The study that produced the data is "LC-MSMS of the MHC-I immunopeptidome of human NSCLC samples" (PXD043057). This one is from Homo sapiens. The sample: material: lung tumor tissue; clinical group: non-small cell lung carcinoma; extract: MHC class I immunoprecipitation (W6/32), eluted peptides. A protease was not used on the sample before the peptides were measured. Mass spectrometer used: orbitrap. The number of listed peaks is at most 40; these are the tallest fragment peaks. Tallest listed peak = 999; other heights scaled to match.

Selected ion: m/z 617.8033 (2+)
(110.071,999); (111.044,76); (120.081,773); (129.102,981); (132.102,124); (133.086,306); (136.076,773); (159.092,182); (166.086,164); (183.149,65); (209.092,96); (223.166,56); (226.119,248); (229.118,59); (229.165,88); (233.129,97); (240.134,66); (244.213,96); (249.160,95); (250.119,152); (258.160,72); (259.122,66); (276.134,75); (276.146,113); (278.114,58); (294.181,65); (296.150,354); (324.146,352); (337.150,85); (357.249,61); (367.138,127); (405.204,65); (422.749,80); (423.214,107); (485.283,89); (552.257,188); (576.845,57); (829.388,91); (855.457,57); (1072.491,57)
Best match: HWVEFQNKF, 99%
Mods: none
Share of listed intensity explained: 44%
Bond coverage: 5 of 8
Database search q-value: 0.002
Precursor neutral mass: 1233.592 Da
Stretches of unproven order: H1-W2, F5-N7
Peak labels: 110.07 -> immonium H, 120.08 -> immonium F, 159.09 -> immonium W, 166.09 -> y1, 229.12 -> int(VE), 276.13 -> int(FQ), 294.18 -> y2, 296.15 -> a2, 324.15 -> b2, 405.20 -> b3-H2O, 423.21 -> b3, 552.26 -> b4